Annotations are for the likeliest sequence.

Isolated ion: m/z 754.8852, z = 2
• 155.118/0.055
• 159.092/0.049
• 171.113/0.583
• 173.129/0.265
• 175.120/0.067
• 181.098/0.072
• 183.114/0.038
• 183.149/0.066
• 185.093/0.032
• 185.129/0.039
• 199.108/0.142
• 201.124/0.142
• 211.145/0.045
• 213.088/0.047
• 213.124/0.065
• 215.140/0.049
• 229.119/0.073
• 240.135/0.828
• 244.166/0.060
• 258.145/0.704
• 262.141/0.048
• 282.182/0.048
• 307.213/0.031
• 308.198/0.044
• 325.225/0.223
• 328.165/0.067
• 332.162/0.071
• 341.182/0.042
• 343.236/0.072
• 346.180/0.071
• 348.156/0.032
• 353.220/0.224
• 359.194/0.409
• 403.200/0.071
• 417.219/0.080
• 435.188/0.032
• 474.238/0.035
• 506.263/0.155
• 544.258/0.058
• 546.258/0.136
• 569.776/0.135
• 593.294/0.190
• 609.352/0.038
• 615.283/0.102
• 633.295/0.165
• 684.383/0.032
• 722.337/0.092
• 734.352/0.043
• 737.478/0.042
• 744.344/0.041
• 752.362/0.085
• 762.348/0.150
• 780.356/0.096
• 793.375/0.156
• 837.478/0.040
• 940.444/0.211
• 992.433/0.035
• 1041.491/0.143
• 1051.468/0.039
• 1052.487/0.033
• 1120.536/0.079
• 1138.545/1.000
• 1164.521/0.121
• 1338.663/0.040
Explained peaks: 262.141 y2, 359.194 y3, 506.263 y4, 593.294 y5, 722.337 y6, 793.375 y7, 940.444 y8, 1041.491 y9, 1138.545 y10, 569.776 y10²⁺, 1338.663 y12, 171.113 b2, 258.145 b3, 341.182 y3-H2O, 1120.536 y10-H2O, 240.135 b3-H2O, 353.220 b4-H2O, 173.129 int. LS-CO, 181.098 int. PT-H2O, 183.114 int. LS-H2O, 183.149 int. IP-CO, 185.093 int. PD-CO, 199.108 int. PT, 201.124 int. LS, 211.145 int. IP, 213.088 int. PD, 328.165 int. PTF-H2O, 332.162 int. SFP, 346.180 int. PTF, 348.156 int. FAE, 435.188 int. FAES, 546.258 int. PTFAE
Sequence: GLSIPTFAESFPDK, probability 99%
Mods: none; Elemental formula: C70H105N15O22; Calculated monoisotopic mass: 1507.7559 Da; Bond coverage: 11 of 13; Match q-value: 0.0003; Precursor neutral mass: 1507.756 Da; Order taken from the database: G1-L2, D13-K14

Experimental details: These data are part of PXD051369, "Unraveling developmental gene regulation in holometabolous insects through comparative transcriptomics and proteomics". The specimen is from Bombyx mori. The sample: material: whole animal; time: pupa, day 3 post-pupation; stage: pupa. The proteins had been digested by trypsin. Fragmentation by HCD; spectra measured on Orbitrap Exploris 480.